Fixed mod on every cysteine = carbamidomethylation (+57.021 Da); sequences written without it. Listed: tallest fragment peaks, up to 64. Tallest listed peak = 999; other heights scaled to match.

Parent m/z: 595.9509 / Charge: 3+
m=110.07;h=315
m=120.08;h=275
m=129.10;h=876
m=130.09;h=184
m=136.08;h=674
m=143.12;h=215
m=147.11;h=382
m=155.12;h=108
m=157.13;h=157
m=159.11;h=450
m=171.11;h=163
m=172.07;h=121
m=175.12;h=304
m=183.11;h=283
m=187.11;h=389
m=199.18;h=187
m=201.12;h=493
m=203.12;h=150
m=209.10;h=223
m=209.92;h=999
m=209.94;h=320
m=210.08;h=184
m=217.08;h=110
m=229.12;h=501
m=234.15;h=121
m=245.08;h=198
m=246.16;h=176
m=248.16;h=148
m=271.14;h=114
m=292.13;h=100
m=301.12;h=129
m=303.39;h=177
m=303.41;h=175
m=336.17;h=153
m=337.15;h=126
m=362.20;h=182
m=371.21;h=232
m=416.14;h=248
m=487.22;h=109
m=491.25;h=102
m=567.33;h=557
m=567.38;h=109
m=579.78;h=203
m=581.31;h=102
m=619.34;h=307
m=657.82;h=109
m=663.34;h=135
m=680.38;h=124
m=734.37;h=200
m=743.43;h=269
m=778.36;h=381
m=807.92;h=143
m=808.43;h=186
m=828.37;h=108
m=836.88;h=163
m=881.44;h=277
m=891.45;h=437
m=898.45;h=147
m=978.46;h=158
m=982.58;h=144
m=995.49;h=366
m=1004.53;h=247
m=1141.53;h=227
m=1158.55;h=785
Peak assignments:
y1 +K	147.11
y2 +T	248.16
y3 +N	362.20
y4 +E	491.25
y5 +K	619.34
y6 +D	734.37
y7 +F	881.44
y8 +N	995.49
y9 +Y	1158.55
y9++	579.78
y11++ +GV	657.82
y14++ +DEN	836.88
b2 +ID	229.12
y1-H2O	129.10
y1-NH3	130.09
y8-NH3	978.46
y9-NH3	1141.53
y14-NH3++	828.37
a2	201.12
internal-NGV	271.14
internal-ENG	301.12
internal-DENG	416.14
internal-DKEN	487.22
imm(F)	120.08
imm(Y)	136.08
Top candidate: IDENGVYNFDKENTK
Estimated confidence: firm
Alternative assignments: none close
Mods: none | Elemental formula: C77H116N20O29 | Order taken from the database: E3-N4, G5-V6

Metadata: Origin (species): Drosophila melanogaster. Protein digestion was performed with trypsin. Fragmented by HCD.